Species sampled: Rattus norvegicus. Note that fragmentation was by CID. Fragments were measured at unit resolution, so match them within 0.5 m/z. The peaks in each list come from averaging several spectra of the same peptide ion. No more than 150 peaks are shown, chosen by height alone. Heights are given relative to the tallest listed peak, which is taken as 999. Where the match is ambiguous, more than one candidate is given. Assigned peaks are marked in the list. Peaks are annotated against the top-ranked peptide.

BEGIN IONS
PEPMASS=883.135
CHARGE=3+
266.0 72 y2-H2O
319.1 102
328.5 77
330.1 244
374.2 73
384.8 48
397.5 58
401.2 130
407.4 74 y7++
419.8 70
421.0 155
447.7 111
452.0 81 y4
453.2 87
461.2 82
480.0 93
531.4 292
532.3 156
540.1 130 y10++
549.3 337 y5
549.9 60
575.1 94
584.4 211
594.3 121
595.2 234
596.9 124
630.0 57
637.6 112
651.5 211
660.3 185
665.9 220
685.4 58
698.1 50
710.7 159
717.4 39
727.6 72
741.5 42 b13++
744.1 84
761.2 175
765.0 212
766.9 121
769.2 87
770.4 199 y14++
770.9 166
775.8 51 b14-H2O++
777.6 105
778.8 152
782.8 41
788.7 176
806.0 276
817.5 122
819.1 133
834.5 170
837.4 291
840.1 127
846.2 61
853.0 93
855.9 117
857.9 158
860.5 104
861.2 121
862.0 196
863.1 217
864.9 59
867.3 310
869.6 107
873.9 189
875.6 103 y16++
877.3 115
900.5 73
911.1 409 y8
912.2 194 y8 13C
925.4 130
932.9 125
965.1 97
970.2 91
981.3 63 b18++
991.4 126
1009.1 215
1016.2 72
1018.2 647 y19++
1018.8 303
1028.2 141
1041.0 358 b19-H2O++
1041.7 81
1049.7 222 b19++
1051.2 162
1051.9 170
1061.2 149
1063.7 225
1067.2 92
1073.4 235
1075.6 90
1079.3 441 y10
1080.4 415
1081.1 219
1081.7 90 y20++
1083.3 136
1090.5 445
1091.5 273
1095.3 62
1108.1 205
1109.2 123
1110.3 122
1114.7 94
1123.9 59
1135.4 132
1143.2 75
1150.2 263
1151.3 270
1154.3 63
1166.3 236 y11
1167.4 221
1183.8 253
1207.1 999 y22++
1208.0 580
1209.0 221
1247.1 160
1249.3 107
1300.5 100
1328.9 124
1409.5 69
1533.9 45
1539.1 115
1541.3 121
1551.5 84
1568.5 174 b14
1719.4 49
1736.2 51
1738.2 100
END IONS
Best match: HPLHQPTSPLPLYSPAPQHPPAHK
ID confidence: high
Could also be: none
PTMs: none; Theoretical neutral mass: 2646.3819 Da